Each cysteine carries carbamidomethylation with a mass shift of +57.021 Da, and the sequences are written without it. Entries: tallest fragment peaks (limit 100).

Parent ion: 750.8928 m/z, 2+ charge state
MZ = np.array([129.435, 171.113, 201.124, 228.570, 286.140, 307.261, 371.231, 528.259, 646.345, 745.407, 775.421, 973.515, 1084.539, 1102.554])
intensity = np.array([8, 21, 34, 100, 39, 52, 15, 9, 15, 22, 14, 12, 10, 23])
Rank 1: VADIEEVVADAELK, high, 90%
Modified residues: none
Precursor mass error: -0.6 ppm
Bonds covered: 6 of 13
Order not fixed by the main ion series: V1-A2, E6-V7, A9-K14
Annotation: 286.140 b(3) | 1102.554 y(10) | 745.407 y(7) | 171.113 b(2) | 646.345 y(6) | 371.231 y(3)-H2O | 973.515 y(9) | 1084.539 y(10)-H2O | 528.259 b(5)

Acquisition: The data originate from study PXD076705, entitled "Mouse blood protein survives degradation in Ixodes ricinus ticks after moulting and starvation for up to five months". Organism(s): Ixodes ricinus. The proteins were cleaved with trypsin. Mass spectrometer: Q Exactive HF. Fragmentation method: HCD.